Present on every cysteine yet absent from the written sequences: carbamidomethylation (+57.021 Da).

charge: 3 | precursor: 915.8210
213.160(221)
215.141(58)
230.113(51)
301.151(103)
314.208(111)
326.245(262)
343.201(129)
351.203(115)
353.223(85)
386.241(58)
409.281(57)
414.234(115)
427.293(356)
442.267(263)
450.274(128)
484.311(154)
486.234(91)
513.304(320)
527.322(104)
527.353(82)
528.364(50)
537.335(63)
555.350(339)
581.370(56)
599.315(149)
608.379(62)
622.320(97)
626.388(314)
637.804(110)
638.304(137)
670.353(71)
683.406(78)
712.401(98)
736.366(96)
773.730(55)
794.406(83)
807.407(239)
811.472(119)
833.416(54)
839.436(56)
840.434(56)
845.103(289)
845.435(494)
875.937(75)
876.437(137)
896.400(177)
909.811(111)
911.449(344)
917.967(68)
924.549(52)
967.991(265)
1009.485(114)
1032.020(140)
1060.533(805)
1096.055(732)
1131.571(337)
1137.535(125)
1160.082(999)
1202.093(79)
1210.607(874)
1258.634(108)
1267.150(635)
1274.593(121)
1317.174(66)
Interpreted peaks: y3 351.203; y4 450.274; y6 622.320; y7 736.366; y8 896.400; y9 1009.485; y10 1137.535; y11 1274.593; y11^2 637.804; y14^2 794.406; y15^2 875.937; y16^2 911.449; y17^2 967.991; y18^2 1032.020; y19^2 1060.533; y20^2 1096.055; y21^2 1131.571; y22^2 1160.082; y23^2 1210.607; y23^3 807.407; y24^2 1267.150; y24^3 845.103; b2 213.160; b3 326.245; b4 427.293; b5 484.311; b6 555.350; b7 626.388; b8 683.406; b9 811.472; b10 924.549; y23-NH3^2 1202.093; y24-NH3^2 1258.634; b4-H2O 409.281; b6-H2O 537.335; b7-H2O 608.379; a6 527.353; prec-H2O^3 909.811; int(IT) 215.141; int(TGA) 230.113; int(TGAA) 301.151; int(VIT) 314.208; int(ITGA) 343.201; y11^2 13C 638.304; y24^3 13C 845.435; y15^2 13C 876.437
Peptide call: IVITGAAGQIAYSLIHQICNGDVFGK
How sure: 99%
Mods: only the fixed ones | Calculated mass: 2744.4320 Da | Precursor mass error: +3.3 ppm | Explained intensity: 85% | Precursor neutral mass: 2744.441 Da | Order taken from the database: I1-V2, S13-I15, G21-D22, F24-K26

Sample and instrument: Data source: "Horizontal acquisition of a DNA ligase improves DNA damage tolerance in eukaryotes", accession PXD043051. The sample material stems from Adineta vaga. Digestion protease: trypsin. The mass spectrometer was timsTOF Pro.